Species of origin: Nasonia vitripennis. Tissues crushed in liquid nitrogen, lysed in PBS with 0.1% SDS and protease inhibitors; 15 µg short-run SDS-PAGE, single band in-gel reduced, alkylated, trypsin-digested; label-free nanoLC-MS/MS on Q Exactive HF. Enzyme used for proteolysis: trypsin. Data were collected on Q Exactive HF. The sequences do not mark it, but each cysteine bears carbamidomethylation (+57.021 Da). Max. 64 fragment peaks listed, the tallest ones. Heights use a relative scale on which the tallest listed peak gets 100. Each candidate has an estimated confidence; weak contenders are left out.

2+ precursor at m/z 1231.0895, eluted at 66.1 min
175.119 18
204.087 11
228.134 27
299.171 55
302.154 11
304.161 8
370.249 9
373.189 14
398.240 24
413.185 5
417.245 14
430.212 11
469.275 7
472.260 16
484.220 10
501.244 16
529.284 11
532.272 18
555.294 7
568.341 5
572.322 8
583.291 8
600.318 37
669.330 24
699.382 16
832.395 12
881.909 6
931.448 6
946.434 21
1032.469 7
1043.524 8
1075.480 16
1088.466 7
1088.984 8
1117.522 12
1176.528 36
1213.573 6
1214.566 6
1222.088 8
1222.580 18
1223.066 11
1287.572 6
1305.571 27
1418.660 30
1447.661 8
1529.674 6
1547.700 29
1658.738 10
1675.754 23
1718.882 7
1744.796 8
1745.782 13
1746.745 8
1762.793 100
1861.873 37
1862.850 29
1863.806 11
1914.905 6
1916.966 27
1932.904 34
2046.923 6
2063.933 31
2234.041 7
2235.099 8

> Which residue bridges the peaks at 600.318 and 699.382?
The peaks are 99.064 apart, matching valine (V) with residue mass 99.068.

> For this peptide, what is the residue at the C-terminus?
It is arginine (R).

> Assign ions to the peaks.
y1 at 175.12, y2 at 304.16, y3 at 417.25, y4 at 532.27, y5 at 669.33, y6 at 832.40, y7 at 946.43, y8 at 1075.48, y9 at 1176.53, y10 at 1305.57, y11 at 1418.66, y12 at 1547.70, y13 at 1675.75, y14 at 1762.79, y16 at 1932.90, y17 at 2063.93, y17^2+ at 1032.47, y19 at 2234.04, y19^2+ at 1117.52, b2 at 228.13, b3 at 299.17, b4 at 398.24, b5 at 529.28, b6 at 600.32, b7 at 699.38, b10 at 1043.52, y12-H2O at 1529.67, y13-NH3 at 1658.74, y17-NH3 at 2046.92, b6-NH3 at 583.29, a6 at 572.32, parent-H2O^2+ at 1222.09, parent-NH3^2+ at 1222.58, internal-AVM at 302.15, internal-AVMA at 373.19, internal-QAVM at 430.21

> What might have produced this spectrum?
VQAVMAVSQELETENYHDIER
Match confidence: 0.99

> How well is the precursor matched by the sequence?
Theoretical m/z 1231.0868; mass error +2.2 ppm.

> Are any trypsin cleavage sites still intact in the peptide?
No missed sites.